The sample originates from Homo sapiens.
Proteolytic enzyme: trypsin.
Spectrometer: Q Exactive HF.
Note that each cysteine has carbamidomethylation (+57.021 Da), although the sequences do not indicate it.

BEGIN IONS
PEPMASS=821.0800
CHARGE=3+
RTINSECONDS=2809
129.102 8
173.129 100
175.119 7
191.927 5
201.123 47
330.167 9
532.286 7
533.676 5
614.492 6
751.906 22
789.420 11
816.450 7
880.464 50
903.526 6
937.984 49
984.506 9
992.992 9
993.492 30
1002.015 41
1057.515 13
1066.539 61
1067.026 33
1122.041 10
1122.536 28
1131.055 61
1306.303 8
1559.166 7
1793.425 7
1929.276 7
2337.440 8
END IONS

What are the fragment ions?
175.119 = y1; 532.286 = y4; 789.420 = y6; 751.906 = y12++; 816.450 = y13++; 880.464 = y14++; 937.984 = y15++; 1002.015 = y16++; 1066.539 = y17++; 1131.055 = y18++; 201.123 = b2; 330.167 = b3; 992.992 = y16-H2O++; 993.492 = y16-NH3++; 1057.515 = y17-H2O++; 1122.041 = y18-H2O++; 1122.536 = y18-NH3++; 173.129 = a2

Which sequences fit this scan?
SLEEQDQETLRTLEKETQQR
Certainty: 99%

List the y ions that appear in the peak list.
y1, y4, y6, y12, y13, y14, y15, y16, y17 and y18.

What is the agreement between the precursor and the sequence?
The computed m/z is 821.0770; the error is therefore +3.6 ppm.

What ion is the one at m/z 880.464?
The peak at m/z 880.464 is the ion y14++, which here means the last 14 residues (QETLRTLEKETQQR), charge 2+.

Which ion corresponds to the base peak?
What appears at m/z 173.129 is a2, namely the first 2 residues (SL), charge 1+, minus CO.